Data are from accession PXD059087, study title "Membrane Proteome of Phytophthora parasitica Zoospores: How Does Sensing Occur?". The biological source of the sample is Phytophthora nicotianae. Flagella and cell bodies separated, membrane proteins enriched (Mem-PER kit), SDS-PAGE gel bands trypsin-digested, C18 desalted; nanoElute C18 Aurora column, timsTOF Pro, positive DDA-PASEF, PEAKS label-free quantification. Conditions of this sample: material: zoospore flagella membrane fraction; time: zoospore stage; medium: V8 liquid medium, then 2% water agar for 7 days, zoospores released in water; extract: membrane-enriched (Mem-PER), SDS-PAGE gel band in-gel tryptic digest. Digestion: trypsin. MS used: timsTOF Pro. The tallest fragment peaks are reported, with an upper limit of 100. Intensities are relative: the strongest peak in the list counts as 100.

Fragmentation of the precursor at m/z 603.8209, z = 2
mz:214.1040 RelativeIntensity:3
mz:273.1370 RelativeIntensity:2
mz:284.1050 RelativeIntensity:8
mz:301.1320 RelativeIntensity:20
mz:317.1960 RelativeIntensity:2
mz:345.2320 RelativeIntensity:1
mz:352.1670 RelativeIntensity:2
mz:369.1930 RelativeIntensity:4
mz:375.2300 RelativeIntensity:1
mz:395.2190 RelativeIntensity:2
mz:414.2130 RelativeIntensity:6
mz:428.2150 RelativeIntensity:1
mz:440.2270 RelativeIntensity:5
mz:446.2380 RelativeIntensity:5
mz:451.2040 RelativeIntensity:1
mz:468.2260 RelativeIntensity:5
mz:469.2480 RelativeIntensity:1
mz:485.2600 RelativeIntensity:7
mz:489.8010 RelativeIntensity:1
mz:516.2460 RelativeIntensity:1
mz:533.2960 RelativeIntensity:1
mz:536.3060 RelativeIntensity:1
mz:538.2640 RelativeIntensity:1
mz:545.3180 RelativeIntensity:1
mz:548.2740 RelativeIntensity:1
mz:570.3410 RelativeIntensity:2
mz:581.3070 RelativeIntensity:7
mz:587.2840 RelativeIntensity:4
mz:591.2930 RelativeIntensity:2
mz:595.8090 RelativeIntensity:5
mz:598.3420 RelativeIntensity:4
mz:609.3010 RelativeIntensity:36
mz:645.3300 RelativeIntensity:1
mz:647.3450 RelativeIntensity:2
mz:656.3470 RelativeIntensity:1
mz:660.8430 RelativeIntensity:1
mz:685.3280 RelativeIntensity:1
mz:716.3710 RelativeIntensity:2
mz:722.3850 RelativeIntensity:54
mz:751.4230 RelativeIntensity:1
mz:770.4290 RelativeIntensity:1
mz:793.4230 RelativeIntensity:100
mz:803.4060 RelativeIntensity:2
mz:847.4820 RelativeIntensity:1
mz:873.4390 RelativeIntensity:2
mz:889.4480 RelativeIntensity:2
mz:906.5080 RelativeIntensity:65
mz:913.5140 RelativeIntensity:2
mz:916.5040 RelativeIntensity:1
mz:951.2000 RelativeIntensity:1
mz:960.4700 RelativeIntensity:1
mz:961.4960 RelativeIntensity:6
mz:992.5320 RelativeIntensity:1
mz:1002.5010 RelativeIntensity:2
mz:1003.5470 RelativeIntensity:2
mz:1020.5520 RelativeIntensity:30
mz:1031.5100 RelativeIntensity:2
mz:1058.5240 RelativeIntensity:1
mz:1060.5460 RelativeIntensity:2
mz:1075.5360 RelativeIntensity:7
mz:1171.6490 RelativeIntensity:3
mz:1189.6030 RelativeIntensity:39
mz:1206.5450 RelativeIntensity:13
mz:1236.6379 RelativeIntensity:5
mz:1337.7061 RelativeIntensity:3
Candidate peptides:
1. WNIALYEAAR (99%)
PTMs: none | Formula: C56H83N15O15 | Calculated monoisotopic mass: 1205.6193 Da | Mass error: +6.6 ppm | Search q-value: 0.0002 | Order not shown by the fragments: A9-R10
Assigned peaks: y7 at 793.4230; y8 at 906.5080; y6 at 722.3850; y5 at 609.3010; y9 at 1020.5520; b2 at 301.1320; b2-17 at 284.1050; b4 at 485.2600; b5-17 at 581.3070; b3 at 414.2130; b8 at 961.4960; y4 at 446.2380; b4-17 at 468.2260; b5 at 598.3420; a2 at 273.1370; y3 at 317.1960; a5 at 570.3410; y5-18 at 591.2930